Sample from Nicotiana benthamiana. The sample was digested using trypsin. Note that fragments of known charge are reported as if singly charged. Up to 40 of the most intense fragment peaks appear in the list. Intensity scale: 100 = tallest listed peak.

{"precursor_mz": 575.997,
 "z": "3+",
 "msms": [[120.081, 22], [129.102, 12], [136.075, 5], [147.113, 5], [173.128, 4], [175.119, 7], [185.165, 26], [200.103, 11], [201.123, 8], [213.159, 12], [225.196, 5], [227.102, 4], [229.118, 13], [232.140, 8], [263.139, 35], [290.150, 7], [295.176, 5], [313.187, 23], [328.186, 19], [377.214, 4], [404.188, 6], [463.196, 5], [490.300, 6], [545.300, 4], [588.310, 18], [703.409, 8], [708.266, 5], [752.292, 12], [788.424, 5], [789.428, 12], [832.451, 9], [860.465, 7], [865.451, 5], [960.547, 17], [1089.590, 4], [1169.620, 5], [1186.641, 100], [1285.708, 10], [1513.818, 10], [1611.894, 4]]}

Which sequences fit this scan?
* IVDLVPEKENVITTR: confident

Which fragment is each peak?
175.12 y(1), 185.17 a(2), 201.12 int. DL-CO, 213.16 b(2), 227.10 int. PE, 229.12 int. DL, 328.19 b(3), 377.21 y(3), 490.30 y(4), 545.30 y(9)^2, 703.41 y(6), 832.45 y(7), 960.55 y(8), 1089.59 y(9), 1169.62 y(10)-NH3, 1186.64 y(10), 1285.71 y(11), 1513.82 y(13)

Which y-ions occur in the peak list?
y1, y3, y4, y6, y7, y8, y9, y10, y11 and y13.